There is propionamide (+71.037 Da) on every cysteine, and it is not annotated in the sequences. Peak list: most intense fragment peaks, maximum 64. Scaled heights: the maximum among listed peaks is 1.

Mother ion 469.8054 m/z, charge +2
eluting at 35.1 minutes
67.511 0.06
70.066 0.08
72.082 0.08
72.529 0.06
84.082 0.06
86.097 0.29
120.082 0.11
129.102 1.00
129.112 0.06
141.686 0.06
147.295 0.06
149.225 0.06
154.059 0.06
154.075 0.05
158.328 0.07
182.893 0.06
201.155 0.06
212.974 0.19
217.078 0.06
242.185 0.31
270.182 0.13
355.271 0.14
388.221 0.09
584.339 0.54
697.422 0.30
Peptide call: LKIPVSGPK (prob. 90%)
PTMs: none
Chemical formula: C44H79N11O11
Error: +0.2 ppm
Share of listed intensity explained: 70%
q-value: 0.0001
Protein match: Cytochrome c oxidase assembly factor 1 (COA1, A0AAA9SDW3)
Measured neutral mass: 937.596 Da
Order not shown by the fragments: L1-K2, P4-V5, S6-K9
Interpreted peaks: 70.066 is imm. P, 72.082 is imm. V, 86.097 is imm. L/I, 129.102 is y1-H2O, 242.185 is b2, 355.271 is b3, 388.221 is y4, 584.339 is y6, 697.422 is y7

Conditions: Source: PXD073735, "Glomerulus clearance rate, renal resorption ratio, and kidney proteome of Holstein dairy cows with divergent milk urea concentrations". Sample from Bos taurus. Conditions of this sample: strain: German Holstein; material: kidney cortex and medulla; medium: total mixed ration, 15% crude protein. The peptides result from digestion with trypsin. Acquisition was done on Q Exactive HF.